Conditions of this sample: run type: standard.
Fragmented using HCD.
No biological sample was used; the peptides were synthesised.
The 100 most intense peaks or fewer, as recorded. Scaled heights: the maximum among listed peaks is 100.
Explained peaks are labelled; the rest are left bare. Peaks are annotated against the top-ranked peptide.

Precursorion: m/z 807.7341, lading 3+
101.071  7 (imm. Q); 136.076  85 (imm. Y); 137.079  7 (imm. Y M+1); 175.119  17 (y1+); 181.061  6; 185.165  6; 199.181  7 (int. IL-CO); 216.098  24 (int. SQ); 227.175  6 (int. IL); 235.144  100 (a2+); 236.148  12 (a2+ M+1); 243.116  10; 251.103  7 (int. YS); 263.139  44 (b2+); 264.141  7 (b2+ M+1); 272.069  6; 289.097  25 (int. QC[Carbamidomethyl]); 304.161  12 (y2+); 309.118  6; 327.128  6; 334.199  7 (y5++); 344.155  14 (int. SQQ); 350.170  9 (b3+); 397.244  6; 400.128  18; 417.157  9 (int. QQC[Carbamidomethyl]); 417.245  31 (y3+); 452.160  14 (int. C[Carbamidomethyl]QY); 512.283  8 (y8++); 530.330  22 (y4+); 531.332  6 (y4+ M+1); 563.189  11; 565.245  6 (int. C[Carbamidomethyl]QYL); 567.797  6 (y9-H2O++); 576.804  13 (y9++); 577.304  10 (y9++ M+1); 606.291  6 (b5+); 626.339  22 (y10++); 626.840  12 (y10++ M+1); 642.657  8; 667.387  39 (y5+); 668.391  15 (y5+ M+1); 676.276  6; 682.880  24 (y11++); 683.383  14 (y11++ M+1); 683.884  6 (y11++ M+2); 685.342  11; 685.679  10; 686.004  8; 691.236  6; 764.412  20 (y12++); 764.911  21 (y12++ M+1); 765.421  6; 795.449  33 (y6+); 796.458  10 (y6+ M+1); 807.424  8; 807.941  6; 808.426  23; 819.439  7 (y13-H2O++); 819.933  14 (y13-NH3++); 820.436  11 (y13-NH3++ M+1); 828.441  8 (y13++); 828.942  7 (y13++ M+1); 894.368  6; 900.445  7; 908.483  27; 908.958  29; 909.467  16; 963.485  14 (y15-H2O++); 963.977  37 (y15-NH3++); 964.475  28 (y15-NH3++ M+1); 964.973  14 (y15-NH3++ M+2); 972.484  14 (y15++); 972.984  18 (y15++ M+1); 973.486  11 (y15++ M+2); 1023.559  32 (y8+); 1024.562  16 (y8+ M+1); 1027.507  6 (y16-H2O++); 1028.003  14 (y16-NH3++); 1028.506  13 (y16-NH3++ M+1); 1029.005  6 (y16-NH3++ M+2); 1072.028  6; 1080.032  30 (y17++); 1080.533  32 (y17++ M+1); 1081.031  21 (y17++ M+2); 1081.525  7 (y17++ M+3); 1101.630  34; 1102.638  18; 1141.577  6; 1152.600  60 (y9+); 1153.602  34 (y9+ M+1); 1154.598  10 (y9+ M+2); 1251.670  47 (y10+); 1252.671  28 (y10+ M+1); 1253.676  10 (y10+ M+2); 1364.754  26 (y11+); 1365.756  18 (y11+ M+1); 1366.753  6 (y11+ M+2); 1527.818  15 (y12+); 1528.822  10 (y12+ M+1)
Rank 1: VYSQQC[Carbamidomethyl]QYLVEDIQHILER
ID confidence: confident, 99%
Mods: carbamidomethylation on C6 | Molecular formula: C106H165N29O34S | Theoretical neutral mass: 2420.1794 Da | Precursor error: +0.4 ppm | Intensity explained: 81% | Neutral mass: 2420.180 Da | Order not shown by the fragments: V1-Y2, D12-I13